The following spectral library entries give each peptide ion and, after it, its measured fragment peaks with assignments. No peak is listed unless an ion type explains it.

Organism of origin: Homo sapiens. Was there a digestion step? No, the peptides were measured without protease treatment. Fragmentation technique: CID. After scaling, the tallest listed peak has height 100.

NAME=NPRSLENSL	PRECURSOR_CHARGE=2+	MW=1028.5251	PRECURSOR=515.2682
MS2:
[201.122, 7] (y(2)-H2O)
[202.082, 10] (int(NS))
[219.134, 19] (y(2))
[315.166, 16] (y(3)-H2O)
[316.150, 12] (y(3)-NH3)
[333.176, 9] (y(3))
[350.194, 6] (b(3)-H2O)
[368.203, 9] (b(3))
[440.717, 49] (b(8)-H2O^2+)
[441.211, 62] (b(8)-NH3^2+)
[444.209, 16] (y(4)-H2O)
[445.193, 7] (y(4)-NH3)
[449.722, 81] (b(8)^2+)
[455.237, 7] (b(4))
[458.249, 20] (y(8)^2+)
[462.219, 19] (y(4))
[568.319, 63] (b(5))
[645.312, 5] (y(6)-NH3)
[662.338, 11] (y(6))
[697.363, 100] (b(6))
[794.378, 11] (b(7)-NH3)
[811.405, 49] (b(7))
[880.420, 6] (b(8)-H2O)
[881.410, 6] (b(8)-NH3)
[898.439, 26] (b(8))
Probability: 99%

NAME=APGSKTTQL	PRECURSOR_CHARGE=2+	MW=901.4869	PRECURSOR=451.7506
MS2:
[141.102, 6] (a(2))
[169.097, 9] (b(2))
[226.118, 3] (b(3))
[242.150, 4] (y(2)-H2O)
[313.151, 4] (b(4))
[370.208, 4] (int(PGSK))
[377.198, 8] (b(8)-H2O^2+)
[377.690, 12] (b(8)-NH3^2+)
[386.204, 27] (b(8)^2+)
[407.227, 11] (y(8)-H2O^2+)
[407.719, 13] (y(8)-NH3^2+)
[416.232, 100] (y(8)^2+)
[590.352, 3] (y(5))
[643.341, 7] (b(7))
[716.396, 3] (y(7)-H2O)
[717.378, 5] (y(7)-NH3)
[734.405, 42] (y(7))
[771.400, 20] (b(8))
Probability: 99%

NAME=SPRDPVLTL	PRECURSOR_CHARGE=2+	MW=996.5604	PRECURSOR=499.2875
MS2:
[197.129, 2] (int(PV))
[215.139, 10] (y(2)-H2O)
[233.150, 41] (y(2))
[328.223, 13] (y(3)-H2O)
[341.193, 1] (b(3))
[346.234, 8] (y(3))
[374.211, 2] (b(7)-H2O^2+)
[383.216, 4] (b(7)^2+)
[424.735, 67] (b(8)-H2O^2+)
[433.740, 83] (b(8)^2+)
[456.220, 18] (b(4))
[490.281, 1] (precursor-H2O^2+)
[524.344, 9] (y(5)-H2O)
[542.355, 4] (y(5))
[624.351, 1] (a(6))
[652.342, 49] (b(6))
[678.396, 1] (int(PRDPVL))
[765.426, 100] (b(7))
[848.465, 4] (b(8)-H2O)
[866.475, 8] (b(8))
Probability: 99%

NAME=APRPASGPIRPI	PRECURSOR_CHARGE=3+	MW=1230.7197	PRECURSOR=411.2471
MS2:
[132.102, 4] (y(1))
[290.663, 5] (b(6)^2+)
[298.200, 100] (y(5)^2+)
[310.169, 28] (b(7)-H2O^2+)
[319.175, 29] (b(7)^2+)
[326.711, 29] (y(6)^2+)
[367.701, 12] (b(8)^2+)
[370.227, 4] (y(7)^2+)
[385.256, 13] (y(3))
[387.569, 13] (y(11)^3+)
[493.289, 11] (b(5))
[498.340, 21] (y(4))
[502.296, 5] (b(10)^2+)
[532.325, 6] (y(10)^2+)
[550.816, 40] (b(11)^2+)
[562.312, 6] (b(6)-H2O)
[571.845, 5] (y(11)-H2O^2+)
[580.321, 20] (b(6))
[580.851, 8] (y(11)^2+)
[595.393, 41] (y(5))
[619.331, 5] (b(7)-H2O)
[637.342, 45] (b(7))
[652.416, 5] (y(6))
Probability: 99%

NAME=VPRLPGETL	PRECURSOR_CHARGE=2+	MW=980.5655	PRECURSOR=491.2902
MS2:
[197.128, 6] (b(2))
[215.138, 5] (y(2)-H2O)
[233.150, 22] (y(2))
[353.229, 5] (b(3))
[375.219, 5] (b(7)^2+)
[416.737, 36] (b(8)-H2O^2+)
[425.743, 100] (b(8)^2+)
[432.750, 28] (y(8)-H2O^2+)
[441.755, 40] (y(8)^2+)
[466.314, 30] (b(4))
[498.257, 9] (y(5)-H2O)
[516.267, 26] (y(5))
[620.390, 8] (b(6))
[629.354, 4] (y(6))
[650.363, 17] (int(PRLPGE))
[749.431, 71] (b(7))
[850.479, 31] (b(8))
[864.496, 7] (y(8)-H2O)
[882.507, 6] (y(8))
Probability: 99%

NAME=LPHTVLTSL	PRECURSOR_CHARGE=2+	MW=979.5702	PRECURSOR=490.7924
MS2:
[189.087, 20] (int(TS))
[201.123, 13] (y(2)-H2O)
[219.134, 68] (y(2))
[320.181, 34] (y(3))
[348.203, 7] (b(3))
[415.258, 7] (y(4)-H2O)
[416.240, 69] (b(8)-H2O^2+)
[425.245, 49] (b(8)^2+)
[433.265, 23] (y(4))
[530.309, 10] (b(5)-H2O)
[548.318, 44] (b(5))
[643.394, 19] (b(6)-H2O)
[649.369, 8] (int(PHTVLT))
[661.403, 100] (b(6))
[744.441, 43] (b(7)-H2O)
[762.451, 91] (b(7))
[831.477, 30] (b(8)-H2O)
[849.483, 70] (b(8))
[867.496, 7] (y(8))
Probability: 99%